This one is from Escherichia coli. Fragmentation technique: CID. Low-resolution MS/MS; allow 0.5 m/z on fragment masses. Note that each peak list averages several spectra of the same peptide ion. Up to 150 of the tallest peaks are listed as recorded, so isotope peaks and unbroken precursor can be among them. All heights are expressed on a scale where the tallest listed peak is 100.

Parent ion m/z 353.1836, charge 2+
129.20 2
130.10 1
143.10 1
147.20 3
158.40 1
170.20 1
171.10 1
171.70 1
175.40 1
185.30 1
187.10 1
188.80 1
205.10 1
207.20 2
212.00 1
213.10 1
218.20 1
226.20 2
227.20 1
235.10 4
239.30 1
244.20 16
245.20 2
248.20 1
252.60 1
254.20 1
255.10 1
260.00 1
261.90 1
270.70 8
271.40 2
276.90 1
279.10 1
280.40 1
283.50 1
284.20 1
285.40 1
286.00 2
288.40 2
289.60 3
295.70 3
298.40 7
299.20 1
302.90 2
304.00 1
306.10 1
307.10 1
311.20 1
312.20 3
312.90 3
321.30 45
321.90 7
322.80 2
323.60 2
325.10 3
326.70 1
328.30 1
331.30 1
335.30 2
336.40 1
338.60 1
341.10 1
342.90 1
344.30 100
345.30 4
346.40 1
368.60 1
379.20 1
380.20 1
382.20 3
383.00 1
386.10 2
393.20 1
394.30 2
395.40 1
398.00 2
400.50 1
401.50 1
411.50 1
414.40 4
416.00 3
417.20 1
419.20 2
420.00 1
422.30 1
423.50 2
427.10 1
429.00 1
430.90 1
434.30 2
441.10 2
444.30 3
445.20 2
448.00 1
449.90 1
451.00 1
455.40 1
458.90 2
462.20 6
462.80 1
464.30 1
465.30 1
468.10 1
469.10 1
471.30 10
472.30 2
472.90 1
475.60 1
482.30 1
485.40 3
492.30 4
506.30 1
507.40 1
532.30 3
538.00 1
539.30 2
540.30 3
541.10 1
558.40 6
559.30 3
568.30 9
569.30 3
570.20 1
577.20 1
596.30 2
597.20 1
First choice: M(ox)SGGLPK (high, 98%)
Modified residues: oxidation on M1 | Molecular formula: C29H52N8O10S | Explained intensity: 46% | Backbone bonds with an ion: 5 of 6 | Taxon: Escherichia coli | Order taken from the database: G4-L5
Peaks accounted for: y1 (147.20); y2 (244.20); y4 (414.40); y5 (471.30); y6 (558.40); b2 (235.10); b5 (462.20); b6 (559.30); y1-H2O (129.20); y6-H2O (540.30); y6-H2O++ (270.70); b5-H2O (444.30); p-H2O++ (344.30); y5 M+1 (472.30)